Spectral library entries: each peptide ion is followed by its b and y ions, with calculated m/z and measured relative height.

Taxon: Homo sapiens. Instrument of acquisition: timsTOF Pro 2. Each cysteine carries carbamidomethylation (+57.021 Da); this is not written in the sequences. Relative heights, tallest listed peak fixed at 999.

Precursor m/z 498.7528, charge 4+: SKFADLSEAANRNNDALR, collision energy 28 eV
<pre>
359.240 [419] y_3+
429.731 [204] y_7++
434.240 [154] b_4+
474.267 [456] y_4+
486.752 [166] y_8++
522.271 [500] y_9++
549.267 [382] b_5+
557.789 [598] y_10++
588.310 [136] y_5+
622.311 [413] y_11++
662.351 [302] b_6+
665.827 [999] y_12++
702.353 [253] y_6+
749.383 [68] b_7+
878.425 [142] b_8+
</pre>

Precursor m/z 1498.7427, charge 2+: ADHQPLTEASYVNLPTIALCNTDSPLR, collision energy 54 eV
<pre>
385.256 [969] y_3+
452.189 [303] b_4+
472.288 [969] y_4+
1146.557 [999] y_10+
1312.617 [696] b_12+
1457.742 [303] y_13+
</pre>

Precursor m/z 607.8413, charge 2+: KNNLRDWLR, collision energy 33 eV
<pre>
288.203 [476] y_2+
470.272 [904] b_4+
474.282 [745] y_3+
589.309 [872] y_4+
626.373 [365] b_5+
741.400 [967] b_6+
745.410 [380] y_5+
927.480 [999] b_7+
972.537 [159] y_7+
1040.564 [159] b_8+
</pre>

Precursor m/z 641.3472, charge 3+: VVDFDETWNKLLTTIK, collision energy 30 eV
<pre>
361.245 [211] y_3+
462.292 [678] y_4+
558.842 [953] y_9++
575.376 [211] y_5+
576.266 [999] b_5+
609.366 [128] y_10++
688.460 [458] y_6+
730.875 [92] b_12++
731.401 [192] y_12++
804.935 [742] y_13++
816.555 [101] y_7+
862.449 [504] y_14++
888.464 [458] b_15++
911.983 [266] y_15++
992.436 [183] b_8+
1217.725 [348] y_10+
1461.795 [458] y_12+
</pre>